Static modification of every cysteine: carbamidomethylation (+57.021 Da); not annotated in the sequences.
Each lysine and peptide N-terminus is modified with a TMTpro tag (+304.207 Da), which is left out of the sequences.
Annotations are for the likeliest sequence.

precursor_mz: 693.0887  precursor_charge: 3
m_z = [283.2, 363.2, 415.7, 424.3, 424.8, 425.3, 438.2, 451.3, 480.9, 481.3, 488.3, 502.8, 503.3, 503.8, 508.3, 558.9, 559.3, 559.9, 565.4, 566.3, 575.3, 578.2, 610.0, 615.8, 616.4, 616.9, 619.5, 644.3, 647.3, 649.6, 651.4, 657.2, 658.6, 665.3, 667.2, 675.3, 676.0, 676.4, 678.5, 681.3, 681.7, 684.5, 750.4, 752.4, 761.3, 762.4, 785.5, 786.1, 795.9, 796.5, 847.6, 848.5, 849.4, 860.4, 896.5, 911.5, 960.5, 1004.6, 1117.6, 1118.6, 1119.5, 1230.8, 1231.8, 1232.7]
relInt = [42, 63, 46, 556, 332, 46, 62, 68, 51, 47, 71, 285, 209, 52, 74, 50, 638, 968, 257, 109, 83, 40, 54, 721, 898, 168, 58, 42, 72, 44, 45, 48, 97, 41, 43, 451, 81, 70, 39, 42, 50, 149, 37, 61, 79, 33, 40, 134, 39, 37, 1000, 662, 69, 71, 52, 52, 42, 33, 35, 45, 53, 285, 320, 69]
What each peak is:
y6	847.6
b9²⁺	616.4
y6 isotope	848.5
b8²⁺	559.3
y6²⁺	424.3
y4-H2O	675.3
b9	1230.8
b7²⁺	502.8
y3	565.4
y3 isotope	566.3
y10²⁺	658.6
y2	508.3
y7²⁺	480.9
y7	960.5
b3	578.2
b13²⁺	785.5
b8	1117.6
b7	1004.6
Putative peptide: SSVALLELLPGQGGK
Certainty: 99%
Lower-ranked matches: n/a
Modified residues: only the fixed ones
Elemental formula: C81[13C]14H163N19[15N]4O27
Calculated mass: 2076.2440 Da
Precursor error: +0.1 ppm
Bonds covered: 7 of 14
Protein's organism: Streptomyces formicae
Observed mass: 2076.244 Da
Order not shown by the fragments: S1-V3, A4-L5, L6-E7, P10-Q12, G14-K15

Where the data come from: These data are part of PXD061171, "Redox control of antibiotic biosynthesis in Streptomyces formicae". In terms of species, the sample is from Streptomyces formicae. Sample conditions: material: whole-cell biomass; medium: SFM agar; time: 5 days growth. The proteins underwent trypsin digestion. Instrument: Orbitrap Eclipse, CID. MS2 resolution: low (0.5 m/z tolerance).